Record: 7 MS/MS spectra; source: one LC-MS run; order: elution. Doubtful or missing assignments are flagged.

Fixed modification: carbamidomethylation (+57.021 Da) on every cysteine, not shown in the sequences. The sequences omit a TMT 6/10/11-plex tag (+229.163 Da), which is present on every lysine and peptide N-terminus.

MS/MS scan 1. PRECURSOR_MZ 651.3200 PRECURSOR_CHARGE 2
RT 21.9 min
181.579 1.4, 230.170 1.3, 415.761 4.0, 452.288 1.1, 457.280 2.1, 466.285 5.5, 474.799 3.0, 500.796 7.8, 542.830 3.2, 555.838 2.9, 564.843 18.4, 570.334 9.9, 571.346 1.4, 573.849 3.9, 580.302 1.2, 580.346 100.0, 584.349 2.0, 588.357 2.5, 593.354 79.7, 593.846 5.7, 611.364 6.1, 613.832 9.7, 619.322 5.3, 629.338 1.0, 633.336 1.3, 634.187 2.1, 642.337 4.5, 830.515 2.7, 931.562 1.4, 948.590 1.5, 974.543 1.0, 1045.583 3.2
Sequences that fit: {"M(ox)S(ph)SASHK": "25%", "M(ox)SS(ph)ASHK": "20%", "M(ox)SSAS(ph)HK": "15%", "other": "40%"}
Assignments under the best match: 619.32 prec-CH4SO(2+) | 230.17 whole tag

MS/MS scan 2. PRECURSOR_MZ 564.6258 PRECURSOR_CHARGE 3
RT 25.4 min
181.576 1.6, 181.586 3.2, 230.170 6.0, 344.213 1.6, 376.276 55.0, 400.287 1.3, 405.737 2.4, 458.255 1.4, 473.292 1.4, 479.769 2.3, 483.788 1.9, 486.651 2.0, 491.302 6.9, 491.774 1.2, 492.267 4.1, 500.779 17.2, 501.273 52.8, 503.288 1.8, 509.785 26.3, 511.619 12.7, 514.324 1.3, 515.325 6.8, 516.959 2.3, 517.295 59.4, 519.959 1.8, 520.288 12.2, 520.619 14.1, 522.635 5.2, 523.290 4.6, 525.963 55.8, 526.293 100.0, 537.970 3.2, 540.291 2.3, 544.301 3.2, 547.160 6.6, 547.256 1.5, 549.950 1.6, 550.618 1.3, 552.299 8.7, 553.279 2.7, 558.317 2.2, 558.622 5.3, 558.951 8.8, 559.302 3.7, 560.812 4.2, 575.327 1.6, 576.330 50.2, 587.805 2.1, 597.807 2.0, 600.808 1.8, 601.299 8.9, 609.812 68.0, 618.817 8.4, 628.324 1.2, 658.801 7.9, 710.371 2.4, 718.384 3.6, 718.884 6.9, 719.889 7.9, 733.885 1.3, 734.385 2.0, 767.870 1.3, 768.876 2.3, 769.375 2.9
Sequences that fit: {"NNTS(ph)RYRDK": "95%"}
Assignments: 609.81 b8-H3PO4(2+) | 376.28 y1 | 558.95 prec-NH3(3+) | 552.30 b7-H3PO4(2+) | 658.80 b8(2+) | 491.30 y2 | 230.17 whole tag | 558.62 prec-H2O(3+) | 559.30 b3 | 405.74 y4(2+) | 483.79 y5(2+) | 344.21 b1 | 458.26 b2 | 473.29 y2-H2O | 628.32 b4-H3PO4

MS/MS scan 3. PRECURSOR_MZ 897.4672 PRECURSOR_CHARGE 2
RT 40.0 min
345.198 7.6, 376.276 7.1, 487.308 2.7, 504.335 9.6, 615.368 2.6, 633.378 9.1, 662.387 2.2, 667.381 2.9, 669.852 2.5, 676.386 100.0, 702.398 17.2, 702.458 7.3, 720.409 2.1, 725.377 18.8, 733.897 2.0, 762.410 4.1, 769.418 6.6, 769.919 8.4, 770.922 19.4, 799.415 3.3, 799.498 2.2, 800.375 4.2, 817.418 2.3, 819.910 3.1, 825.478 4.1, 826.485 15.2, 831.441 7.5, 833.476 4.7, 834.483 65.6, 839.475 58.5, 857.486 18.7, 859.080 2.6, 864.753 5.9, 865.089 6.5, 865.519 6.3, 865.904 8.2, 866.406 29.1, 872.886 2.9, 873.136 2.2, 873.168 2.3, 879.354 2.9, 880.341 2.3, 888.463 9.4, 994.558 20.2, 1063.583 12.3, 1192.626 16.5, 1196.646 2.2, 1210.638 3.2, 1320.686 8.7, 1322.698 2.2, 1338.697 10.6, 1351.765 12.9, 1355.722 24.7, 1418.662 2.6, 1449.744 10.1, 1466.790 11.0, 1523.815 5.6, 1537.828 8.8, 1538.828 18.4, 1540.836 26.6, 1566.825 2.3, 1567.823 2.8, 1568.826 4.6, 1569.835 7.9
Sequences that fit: {"DKYES(ph)EQK": "99%"}
Assignments: 676.39 y7-H3PO4(2+) | 994.56 b4 | 725.38 y7(2+) | 702.40 y4-H3PO4 | 1192.63 b6-H3PO4 | 1351.77 y7-H3PO4 | 1063.58 b5-H3PO4 | 1449.74 y7 | 504.34 y2 | 888.46 prec-H2O(2+) | 633.38 y3 | 1320.69 b7-H3PO4 | 345.20 b1 | 831.44 y5-H3PO4 | 702.46 b2 | 376.28 y1 | 865.52 b3 | 800.38 y4 | 487.31 y2-NH3 | 615.37 y3-H2O | 1418.66 b7

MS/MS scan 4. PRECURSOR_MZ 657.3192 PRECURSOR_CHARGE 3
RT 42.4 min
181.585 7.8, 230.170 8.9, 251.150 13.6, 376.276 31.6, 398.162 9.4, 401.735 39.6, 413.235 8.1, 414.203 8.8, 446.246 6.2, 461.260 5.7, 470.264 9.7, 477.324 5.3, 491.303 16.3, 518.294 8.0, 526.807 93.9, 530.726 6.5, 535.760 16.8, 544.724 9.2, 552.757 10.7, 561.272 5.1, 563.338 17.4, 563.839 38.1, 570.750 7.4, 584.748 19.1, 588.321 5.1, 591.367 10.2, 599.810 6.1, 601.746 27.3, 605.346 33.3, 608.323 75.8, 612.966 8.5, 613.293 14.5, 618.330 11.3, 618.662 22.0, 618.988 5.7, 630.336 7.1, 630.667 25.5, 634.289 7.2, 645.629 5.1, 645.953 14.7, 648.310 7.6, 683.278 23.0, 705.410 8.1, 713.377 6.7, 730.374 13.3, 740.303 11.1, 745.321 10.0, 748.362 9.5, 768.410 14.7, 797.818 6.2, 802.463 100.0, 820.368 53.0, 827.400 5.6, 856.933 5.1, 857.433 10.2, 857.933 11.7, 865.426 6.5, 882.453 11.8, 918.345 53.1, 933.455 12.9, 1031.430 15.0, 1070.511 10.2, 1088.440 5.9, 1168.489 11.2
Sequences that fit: {"NS(ph)YEDIHPNNTK": "99%"}
Assignments: 802.46 y5 | 526.81 y7(2+) | 918.35 b5 | 820.37 b5-H3PO4 | 401.74 y5(2+) | 376.28 y1 | 584.75 b7(2+) | 535.76 b7-H3PO4(2+) | 1031.43 b6 | 251.15 int(IH) | 730.37 y10(2+) | 933.46 b6-H3PO4 | 1168.49 b7 | 1070.51 b7-H3PO4 | 591.37 y3 | 470.26 y6(2+) | 230.17 whole tag | 705.41 y4 | 413.24 b2-H3PO4 | 518.29 y7-NH3(2+) | 461.26 y6-H2O(2+) | 477.32 y2

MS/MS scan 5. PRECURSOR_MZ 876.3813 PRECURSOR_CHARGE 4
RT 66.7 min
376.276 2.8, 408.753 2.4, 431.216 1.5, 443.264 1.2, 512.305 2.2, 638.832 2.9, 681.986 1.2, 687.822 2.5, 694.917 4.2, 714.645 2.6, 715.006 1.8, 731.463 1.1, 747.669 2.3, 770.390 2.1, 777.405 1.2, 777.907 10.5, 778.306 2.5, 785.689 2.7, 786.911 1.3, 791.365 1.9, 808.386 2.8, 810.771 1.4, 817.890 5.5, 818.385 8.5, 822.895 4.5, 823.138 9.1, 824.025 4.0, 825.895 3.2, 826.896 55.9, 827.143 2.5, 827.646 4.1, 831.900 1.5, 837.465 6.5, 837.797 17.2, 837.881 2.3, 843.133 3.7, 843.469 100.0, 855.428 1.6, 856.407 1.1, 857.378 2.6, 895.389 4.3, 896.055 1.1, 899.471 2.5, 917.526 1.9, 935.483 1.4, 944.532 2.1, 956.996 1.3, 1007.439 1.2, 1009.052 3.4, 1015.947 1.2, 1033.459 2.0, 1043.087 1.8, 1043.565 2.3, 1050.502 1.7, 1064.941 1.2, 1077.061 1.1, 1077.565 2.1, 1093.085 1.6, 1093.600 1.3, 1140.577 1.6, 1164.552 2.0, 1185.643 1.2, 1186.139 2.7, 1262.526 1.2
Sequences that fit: {"KNDS(ph)FEDANDDTHNVNDS(ph)FNNDK": "90%"}
Assignments: 895.39 b11(2+) | 824.03 b17(3+) | 638.83 b7-H3PO4(2+) | 808.39 y12-H3PO4(2+) | 376.28 y1 | 785.69 b16(3+) | 714.65 b14(3+) | 857.38 y12(2+) | 687.82 b7(2+) | 408.75 b3(2+) | 747.67 b15(3+) | 837.88 b10(2+) | 1164.55 y8-H3PO4 | 1033.46 y6 | 1043.09 b22(3+) | 1050.50 y7-H3PO4 | 935.48 y6-H3PO4 | 443.26 b4-H3PO4(2+) | 1064.94 y16(2+) | 1262.53 y8 | 1015.95 y16-H3PO4(2+)

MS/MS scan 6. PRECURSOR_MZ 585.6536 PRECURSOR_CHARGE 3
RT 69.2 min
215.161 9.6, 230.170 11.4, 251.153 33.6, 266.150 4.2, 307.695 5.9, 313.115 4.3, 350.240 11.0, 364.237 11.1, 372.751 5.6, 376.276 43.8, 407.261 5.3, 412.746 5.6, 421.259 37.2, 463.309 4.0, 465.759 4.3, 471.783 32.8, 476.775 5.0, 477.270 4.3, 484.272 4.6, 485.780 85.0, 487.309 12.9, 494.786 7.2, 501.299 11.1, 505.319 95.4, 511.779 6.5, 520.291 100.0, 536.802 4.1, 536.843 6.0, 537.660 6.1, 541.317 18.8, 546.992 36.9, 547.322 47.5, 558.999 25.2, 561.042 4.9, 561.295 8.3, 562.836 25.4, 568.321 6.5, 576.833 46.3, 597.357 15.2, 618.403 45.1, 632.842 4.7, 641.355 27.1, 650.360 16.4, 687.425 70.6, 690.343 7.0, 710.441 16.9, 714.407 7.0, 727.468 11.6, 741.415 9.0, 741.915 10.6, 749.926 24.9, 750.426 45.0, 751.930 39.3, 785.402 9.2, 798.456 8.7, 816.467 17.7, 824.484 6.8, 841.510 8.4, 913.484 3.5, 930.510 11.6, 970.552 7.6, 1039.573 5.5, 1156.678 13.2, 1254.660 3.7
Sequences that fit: {"RDIINES(ph)IEK": "99%"}
Assignments: 520.29 b7-H3PO4(2+) | 505.32 y2 | 485.78 b6(2+) | 687.43 y4-H3PO4 | 576.83 b8-H3PO4(2+) | 618.40 y3 | 376.28 y1 | 421.26 b5(2+) | 251.15 b2(2+) | 641.36 b9-H3PO4(2+) | 816.47 y5-H3PO4 | 710.44 b4-NH3 | 597.36 b3-NH3 | 1156.68 y8-H3PO4 | 487.31 y2-H2O | 727.47 b4 | 930.51 y6-H3PO4 | 230.17 whole tag | 501.30 b2 | 364.24 b4(2+) | 785.40 y4 | 841.51 b5 | 970.55 b6 | 690.34 b9(2+) | 824.48 b5-NH3 | 307.70 b3(2+) | 412.75 b5-NH3(2+) | 1039.57 b7-H3PO4 | 476.78 b6-H2O(2+) | 484.27 b2-NH3 | 477.27 b6-NH3(2+) | 465.76 y6-H3PO4(2+) | 1254.66 y8

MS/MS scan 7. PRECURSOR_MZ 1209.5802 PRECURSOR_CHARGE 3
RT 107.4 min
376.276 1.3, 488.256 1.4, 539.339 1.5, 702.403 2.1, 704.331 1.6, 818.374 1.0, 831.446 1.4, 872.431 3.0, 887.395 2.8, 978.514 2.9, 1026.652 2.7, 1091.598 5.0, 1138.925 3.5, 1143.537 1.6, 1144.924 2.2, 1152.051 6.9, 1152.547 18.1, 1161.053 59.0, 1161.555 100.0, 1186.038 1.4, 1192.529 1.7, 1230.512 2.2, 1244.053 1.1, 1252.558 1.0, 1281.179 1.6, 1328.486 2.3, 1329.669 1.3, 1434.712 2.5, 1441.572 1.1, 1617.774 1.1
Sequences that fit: {"EQNTST(ph)PLPSHEIQTESMNS(ph)PNLLNVK": "15%", "EQNTS(ph)TPLPSHEIQTESMNS(ph)PNLLNVK": "10%", "EQNT(ph)STPLPSHEIQTESMNS(ph)PNLLNVK": "5%", "other": "70%"}
Assignments under the best match: 872.43 b6-H3PO4 | 1026.65 y7 | 376.28 y1

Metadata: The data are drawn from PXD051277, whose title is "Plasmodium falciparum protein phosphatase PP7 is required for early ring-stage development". Organism: Plasmodium falciparum 3D7. Sample details: strain: 3D7 DiCre PP7-HA:loxP; material: schizonts (saponin-lysed parasite pellet); medium: RPMI 1640 with Albumax II in human erythrocytes; extract: SMOAC phosphopeptide enrichment, basic reversed-phase fractionation; tmt channels: vehicle (DMSO) vs rapamycin-induced PP7 disruption, 5 each; fraction: fraction 4. The protein sample was treated with trypsin for digestion. Precursors were fragmented using CID; instrument: Orbitrap Eclipse.